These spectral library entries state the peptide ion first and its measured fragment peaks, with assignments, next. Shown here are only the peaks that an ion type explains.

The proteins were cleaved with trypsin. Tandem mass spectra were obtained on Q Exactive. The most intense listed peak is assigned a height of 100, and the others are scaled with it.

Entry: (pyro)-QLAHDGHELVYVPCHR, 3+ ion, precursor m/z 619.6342
102.055	10	immonium E
110.071	12	immonium H
112.087	3	immonium R-NH3
136.075	36	immonium Y
158.092	3	y1-NH3
175.118	25	y1
197.128	3	a2
256.624	3	y4^2
371.667	6	b7^2
405.223	3	a4
415.187	5	y3
433.218	4	b4
436.187	30	b8^2
492.728	23	b9^2
495.213	6	y4-NH3
512.238	100	y4
542.262	12	b10^2
548.246	7	b5
611.308	24	y5
742.325	6	b7
774.371	33	y6
871.369	23	b8
873.442	25	y7
984.451	13	b9
986.519	7	y8
1083.515	13	b10
1246.585	6	b11
ID confidence: confident

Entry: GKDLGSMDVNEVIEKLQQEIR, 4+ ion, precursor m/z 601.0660
102.055	26	immonium E
104.053	54	immonium M
175.119	63	y1
186.123	40	b2
343.160	25	int. VNE
391.127	20	int. GSMD
414.235	34	b4
457.773	41	y7^2
513.286	22	y8-H2O^2
522.294	28	y8^2
545.303	44	y4
558.290	29	b6
578.836	100	y9^2
628.375	33	y10^2
673.362	45	y5
786.450	59	y6
804.352	60	b8
903.423	32	b9
914.541	59	y7
1043.577	57	y8
1146.492	19	b11
1156.651	22	y9
ID confidence: confident

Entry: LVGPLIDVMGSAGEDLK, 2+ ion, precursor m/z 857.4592
104.053	7	immonium M
127.086	18	int. GP-CO
129.102	12	y1-H2O
130.086	21	y1-NH3
147.112	18	y1
155.081	45	int. GP
157.097	9	int. VG
183.149	24	int. PL-CO
185.164	52	a2
211.144	23	int. PL
213.159	14	b2
260.197	6	y2
268.166	15	int. GPL
339.239	5	a4
367.232	7	b4
375.223	9	y3
381.249	18	int. GPLI
439.254	14	int. PLID
452.321	14	a5
480.316	17	b5
561.289	15	y5
565.407	9	a6
593.402	8	b6
632.324	10	y6
719.354	5	y7
776.378	33	y8
907.417	63	y9
1006.485	36	y10
1121.511	100	y11
1234.596	38	y12
1347.674	6	y13
1501.751	15	y15
ID confidence: confident

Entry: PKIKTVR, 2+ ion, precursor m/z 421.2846
175.118	19	y1
226.155	36	b2
339.238	7	b3
375.234	9	y3
503.328	45	y4
599.380	4	y5-NH3
616.412	100	y5
744.508	7	y6
ID confidence: confident